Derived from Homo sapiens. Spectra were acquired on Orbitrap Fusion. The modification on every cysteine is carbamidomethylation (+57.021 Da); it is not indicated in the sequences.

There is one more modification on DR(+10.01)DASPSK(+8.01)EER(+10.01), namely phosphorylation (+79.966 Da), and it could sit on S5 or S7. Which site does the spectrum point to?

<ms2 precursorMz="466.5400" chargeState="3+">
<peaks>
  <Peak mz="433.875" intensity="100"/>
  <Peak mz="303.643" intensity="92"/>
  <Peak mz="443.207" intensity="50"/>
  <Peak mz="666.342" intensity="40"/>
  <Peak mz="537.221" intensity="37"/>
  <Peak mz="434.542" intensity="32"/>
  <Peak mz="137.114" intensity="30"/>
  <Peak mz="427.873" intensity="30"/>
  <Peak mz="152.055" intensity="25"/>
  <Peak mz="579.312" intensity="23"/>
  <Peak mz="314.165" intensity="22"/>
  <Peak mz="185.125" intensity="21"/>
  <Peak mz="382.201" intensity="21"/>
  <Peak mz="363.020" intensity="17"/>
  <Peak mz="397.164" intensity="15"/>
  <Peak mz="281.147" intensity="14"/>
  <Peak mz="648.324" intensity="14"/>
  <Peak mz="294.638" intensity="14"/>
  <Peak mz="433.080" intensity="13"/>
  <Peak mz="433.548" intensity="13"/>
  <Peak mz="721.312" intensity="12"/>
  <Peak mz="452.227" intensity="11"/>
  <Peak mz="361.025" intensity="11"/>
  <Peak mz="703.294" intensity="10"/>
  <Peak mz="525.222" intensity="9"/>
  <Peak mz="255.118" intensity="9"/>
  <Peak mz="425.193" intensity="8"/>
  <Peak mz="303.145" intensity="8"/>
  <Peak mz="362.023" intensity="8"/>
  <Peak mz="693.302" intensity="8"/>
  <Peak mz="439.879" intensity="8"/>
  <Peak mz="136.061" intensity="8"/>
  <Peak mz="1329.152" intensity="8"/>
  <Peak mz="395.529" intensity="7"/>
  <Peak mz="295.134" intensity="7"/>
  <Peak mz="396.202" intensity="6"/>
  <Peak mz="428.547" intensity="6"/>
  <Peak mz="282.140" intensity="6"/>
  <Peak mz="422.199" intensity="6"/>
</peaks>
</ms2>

The modification must be on S5, not on S7, to fit y6++ at 382.201 and y5 at 666.342. The modification is on S5: DR(+10.01)DAS(+79.97)PSK(+8.01)EER(+10.01).

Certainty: 0.99
Fragment ions: 185.125: y1, 282.140: b2, 314.165: y2, 382.201: y6++, 397.164: b3, 425.193: y3-H2O, 433.875: precursor-H3PO4+++, 443.207: y3, 452.227: y8-H3PO4++, 537.221: b5-H3PO4, 579.312: y4, 666.342: y5